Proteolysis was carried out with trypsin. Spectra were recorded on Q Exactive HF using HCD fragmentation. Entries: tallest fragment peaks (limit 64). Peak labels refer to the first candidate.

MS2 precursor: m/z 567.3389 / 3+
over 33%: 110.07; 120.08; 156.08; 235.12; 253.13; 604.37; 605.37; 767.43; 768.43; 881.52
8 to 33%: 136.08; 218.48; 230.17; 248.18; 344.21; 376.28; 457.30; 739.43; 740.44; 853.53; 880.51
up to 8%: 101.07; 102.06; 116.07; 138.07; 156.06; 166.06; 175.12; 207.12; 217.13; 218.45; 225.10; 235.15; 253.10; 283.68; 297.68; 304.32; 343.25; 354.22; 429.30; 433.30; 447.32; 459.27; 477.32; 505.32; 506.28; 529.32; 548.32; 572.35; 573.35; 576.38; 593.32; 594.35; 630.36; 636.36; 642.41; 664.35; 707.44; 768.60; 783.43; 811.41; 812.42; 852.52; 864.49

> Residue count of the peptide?
It has 11 residues.

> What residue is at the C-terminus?
Residue: lysine (K).

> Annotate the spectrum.
Imm-H at 110.07, Imm-F at 120.08, b3 at 457.30, intact tag at 230.17, y1 at 376.28, b4 at 594.35, b4++ at 297.68, y3 at 636.36, a3 at 429.30, y4 at 783.43, b5++ at 354.22, b5 at 707.44, Imm-E at 102.06, y2 at 505.32

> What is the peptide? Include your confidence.
(+229.16)-AVGHLIPFMEK(+229.16)
Match confidence: 99%

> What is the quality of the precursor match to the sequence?
Calculated m/z: 567.3372; error: +3.1 ppm.

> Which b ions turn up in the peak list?
b3, b4 and b5.

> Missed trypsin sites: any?
No missed cleavages.